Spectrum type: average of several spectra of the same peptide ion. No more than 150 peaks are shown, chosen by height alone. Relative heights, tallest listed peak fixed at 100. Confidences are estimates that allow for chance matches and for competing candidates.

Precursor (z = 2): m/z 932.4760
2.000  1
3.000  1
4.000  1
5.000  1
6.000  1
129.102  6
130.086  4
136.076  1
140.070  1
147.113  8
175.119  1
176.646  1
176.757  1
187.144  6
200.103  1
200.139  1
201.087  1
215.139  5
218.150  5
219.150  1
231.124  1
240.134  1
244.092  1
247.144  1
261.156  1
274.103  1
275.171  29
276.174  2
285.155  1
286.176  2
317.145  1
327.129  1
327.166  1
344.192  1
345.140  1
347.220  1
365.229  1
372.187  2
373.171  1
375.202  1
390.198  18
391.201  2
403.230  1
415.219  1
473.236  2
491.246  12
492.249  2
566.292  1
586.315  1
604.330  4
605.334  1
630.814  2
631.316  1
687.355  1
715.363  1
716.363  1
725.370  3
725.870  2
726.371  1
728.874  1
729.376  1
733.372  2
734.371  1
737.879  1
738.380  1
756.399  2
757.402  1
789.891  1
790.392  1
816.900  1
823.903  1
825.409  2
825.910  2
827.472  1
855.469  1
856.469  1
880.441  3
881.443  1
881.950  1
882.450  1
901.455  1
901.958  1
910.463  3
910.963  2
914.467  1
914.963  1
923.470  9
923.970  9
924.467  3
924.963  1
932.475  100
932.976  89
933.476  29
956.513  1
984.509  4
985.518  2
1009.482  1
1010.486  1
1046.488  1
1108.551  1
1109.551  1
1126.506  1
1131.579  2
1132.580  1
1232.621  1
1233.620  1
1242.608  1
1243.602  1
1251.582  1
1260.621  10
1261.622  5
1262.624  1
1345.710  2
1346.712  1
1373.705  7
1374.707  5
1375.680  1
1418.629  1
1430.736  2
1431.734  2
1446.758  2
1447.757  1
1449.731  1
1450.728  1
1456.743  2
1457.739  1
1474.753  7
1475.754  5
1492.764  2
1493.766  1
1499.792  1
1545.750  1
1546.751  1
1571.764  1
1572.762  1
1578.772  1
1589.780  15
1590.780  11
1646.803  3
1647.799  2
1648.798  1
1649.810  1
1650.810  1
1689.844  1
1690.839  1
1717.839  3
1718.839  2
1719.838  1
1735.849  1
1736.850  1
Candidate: TLAEGQRVEFEITN(deam)GAK
ID confidence: firm
Chemical formula: C80H130N22O29 | Cleavages seen: 13 of 16 | From protein: Cold shock-like protein CspE (cspE, P0A972)
Explained peaks: y1-H2O at 129.10 | y1-NH3 at 130.09 | y1 at 147.11 | a2 at 187.14 | y2-H2O at 200.14 | int AE at 201.09 | b2 at 215.14 | y2 at 218.15 | y2 13C at 219.15 | int N(deam)GA at 244.09 | int TN(deam)G at 274.10 | y3 at 275.17 | y3 13C at 276.17 | b3 at 286.18 | int TN(deam)GA at 345.14 | y4-H2O at 372.19 | y4-NH3 at 373.17 | y4 at 390.20 | y4 13C at 391.20 | b4 at 415.22 | y5-H2O at 473.24 | y5 at 491.25 | y5 13C at 492.25 | b10^2 at 566.29 | y6-H2O at 586.32 | y6 at 604.33 | y6 13C at 605.33 | b11^2 at 630.81 | b11^2 13C at 631.32 | b12^2 at 687.36 | y7-H2O at 715.36 | y13^2 at 725.37 | y13^2 13C at 725.87 | y13^2 13C2 at 726.37 | b13-H2O^2 at 728.87 | b13-H2O^2 13C at 729.38 | y7 at 733.37 | y7 13C at 734.37 | b13^2 at 737.88 | b13^2 13C at 738.38 | b7 at 756.40 | b7 13C at 757.40 | y14^2 at 789.89 | y14^2 13C at 790.39 | y15-NH3^2 at 816.90 | b15^2 at 823.90 | y15^2 at 825.41 | y15^2 13C at 825.91 | a8 at 827.47 | b8 at 855.47 | b8 13C at 856.47 | y8 at 880.44 | y8 13C at 881.44 | y8 13C2 at 882.45 | precursor-H2O^2 at 923.47 | precursor-H2O^2 13C at 923.97 | precursor-H2O^2 13C2 at 924.47 | precursor-H2O^2 13C3 at 924.96 | precursor^2 at 932.48 | precursor^2 13C at 932.98 | precursor^2 13C2 at 933.48 | a9 at 956.51 | b9 at 984.51 | b9 13C at 985.52 | y9 at 1009.48 | y9 13C at 1010.49 | y10 at 1108.55 | y10 13C at 1109.55 | b10 at 1131.58 | b10 13C at 1132.58 | a11 at 1232.62 | a11 13C at 1233.62 | b11-H2O at 1242.61 | b11-NH3 at 1243.60 | b11 at 1260.62 | b11 13C at 1261.62 | b11 13C2 at 1262.62 | a12 at 1345.71 | a12 13C at 1346.71 | b12 at 1373.71 | b12 13C at 1374.71 | y12-NH3 at 1375.68 | a13 at 1446.76 | a13 13C at 1447.76 | y13 at 1449.73 | y13 13C at 1450.73 | b13-H2O at 1456.74 | b13-H2O 13C at 1457.74 | b13 at 1474.75 | b13 13C at 1475.75 | b14-H2O at 1571.76 | b14-H2O 13C at 1572.76 | y14 at 1578.77 | b14 at 1589.78 | b14 13C at 1590.78 | b15 at 1646.80 | b15 13C at 1647.80 | b15 13C2 at 1648.80 | y15 at 1649.81 | y15 13C at 1650.81 | a16 at 1689.84 | a16 13C at 1690.84 | b16 at 1717.84 | b16 13C at 1718.84 | b16 13C2 at 1719.84

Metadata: Origin (species): Escherichia coli. Fragmentation = HCD.